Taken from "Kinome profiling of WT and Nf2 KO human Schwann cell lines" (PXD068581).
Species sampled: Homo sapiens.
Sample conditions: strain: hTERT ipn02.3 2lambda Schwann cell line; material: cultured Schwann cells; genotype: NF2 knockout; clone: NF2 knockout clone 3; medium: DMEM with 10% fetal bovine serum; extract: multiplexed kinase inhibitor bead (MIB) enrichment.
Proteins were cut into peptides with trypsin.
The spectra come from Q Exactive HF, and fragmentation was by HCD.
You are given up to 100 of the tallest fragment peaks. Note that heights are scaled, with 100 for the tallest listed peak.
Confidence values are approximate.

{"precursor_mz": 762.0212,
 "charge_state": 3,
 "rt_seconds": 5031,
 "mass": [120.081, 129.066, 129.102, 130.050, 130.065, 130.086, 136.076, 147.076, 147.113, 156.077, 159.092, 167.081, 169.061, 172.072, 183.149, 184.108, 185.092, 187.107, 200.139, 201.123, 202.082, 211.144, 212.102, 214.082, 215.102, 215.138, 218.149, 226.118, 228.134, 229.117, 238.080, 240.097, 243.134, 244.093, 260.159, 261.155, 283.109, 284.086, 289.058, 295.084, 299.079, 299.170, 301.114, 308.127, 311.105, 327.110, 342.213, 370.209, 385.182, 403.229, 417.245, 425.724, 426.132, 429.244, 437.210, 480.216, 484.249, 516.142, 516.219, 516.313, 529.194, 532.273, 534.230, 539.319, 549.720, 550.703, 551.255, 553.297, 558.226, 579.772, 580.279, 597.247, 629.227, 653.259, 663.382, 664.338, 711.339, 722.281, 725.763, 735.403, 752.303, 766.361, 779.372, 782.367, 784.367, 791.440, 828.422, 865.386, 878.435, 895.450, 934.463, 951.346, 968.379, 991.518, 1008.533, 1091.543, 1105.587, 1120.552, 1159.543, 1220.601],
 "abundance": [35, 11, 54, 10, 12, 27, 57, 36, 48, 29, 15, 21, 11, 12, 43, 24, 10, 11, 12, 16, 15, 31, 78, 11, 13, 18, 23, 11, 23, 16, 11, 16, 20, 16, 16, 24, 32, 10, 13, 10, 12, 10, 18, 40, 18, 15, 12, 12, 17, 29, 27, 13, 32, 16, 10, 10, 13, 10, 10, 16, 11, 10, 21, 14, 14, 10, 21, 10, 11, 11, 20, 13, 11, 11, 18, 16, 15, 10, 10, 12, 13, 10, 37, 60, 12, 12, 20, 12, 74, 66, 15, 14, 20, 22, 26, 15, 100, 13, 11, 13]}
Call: M[Oxidation]YDLNSNNPNPIISYDGVNK, 99%
PTMs: oxidation on M1 | Error: -2.6 ppm | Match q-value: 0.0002 | Protein match: Target of rapamycin complex subunit LST8 (MLST8, Q9BVC4) | Species: Homo sapiens | Measured neutral mass: 2283.042 Da
Explained peaks: 129.102 -> y(1)-H2O; 130.086 -> y(1)-NH3; 136.076 -> immonium Y; 147.113 -> y(1); 261.155 -> y(2); 283.109 -> a(2); 311.105 -> b(2); 342.213 -> y(3)-H2O; 417.245 -> y(4); 426.132 -> b(3); 532.273 -> y(5); 553.297 -> y(10)++; 653.259 -> b(5); 722.281 -> b(6)-H2O; 782.367 -> y(7); 895.450 -> y(8); 951.346 -> b(8)-NH3; 968.379 -> b(8); 1008.533 -> y(9); 1105.587 -> y(10)